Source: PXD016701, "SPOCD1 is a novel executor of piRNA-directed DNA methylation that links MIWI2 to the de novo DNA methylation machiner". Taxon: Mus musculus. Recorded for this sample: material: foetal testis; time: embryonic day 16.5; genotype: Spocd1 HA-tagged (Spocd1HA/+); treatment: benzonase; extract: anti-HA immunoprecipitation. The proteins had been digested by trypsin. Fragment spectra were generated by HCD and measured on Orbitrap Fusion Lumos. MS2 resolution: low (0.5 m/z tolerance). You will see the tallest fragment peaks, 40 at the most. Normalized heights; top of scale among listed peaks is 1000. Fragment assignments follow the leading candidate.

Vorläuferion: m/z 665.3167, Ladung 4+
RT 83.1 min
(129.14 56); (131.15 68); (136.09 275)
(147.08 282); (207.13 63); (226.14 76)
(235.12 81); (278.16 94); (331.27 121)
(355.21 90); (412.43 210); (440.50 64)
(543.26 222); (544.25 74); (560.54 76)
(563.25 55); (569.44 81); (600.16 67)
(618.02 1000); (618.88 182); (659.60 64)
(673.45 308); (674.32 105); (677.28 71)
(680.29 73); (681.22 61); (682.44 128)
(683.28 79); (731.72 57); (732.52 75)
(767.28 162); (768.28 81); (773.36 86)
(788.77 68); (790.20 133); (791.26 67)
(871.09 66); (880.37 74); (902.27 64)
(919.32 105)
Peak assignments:
y3 +VGR	331.27
y5 +PD	543.26
y6 +H	680.29
y7 +S	767.28
y8 +I	880.37
y10++ +QE	569.44
y11++ +P	618.02
y11+++	412.43
y12++ +E	682.44
y13++ +V	731.72
y14++ +N	788.77
b2 +YA	235.12
b5 +AQE	563.25
b6 +N	677.28
b7 +L	790.20
b8 +E	919.32
y12-H2O++	673.45
b7-NH3	773.36
b8-NH3	902.27
a2	207.13
a3	278.16
Y immonium	136.09
y5 iso1	544.25
y7 iso1	768.28
b7 iso1	791.26
Proposed sequence: YAAQENLEYNVEPQEISHPDVGR 99%
Chemical formula: C115H172N32O41; Calculated mass: 2657.2358 Da; Intensity explained: 73%; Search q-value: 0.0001; From protein: F-box only protein 21 (Fbxo21, Q8VDH1); Protein positions: 562-584; Taxon: Mus musculus; Precursor neutral mass: 2657.238 Da; Order not shown by the fragments: Y1-A2, A3-E5, Q14-E15, P19-D20, V21-R23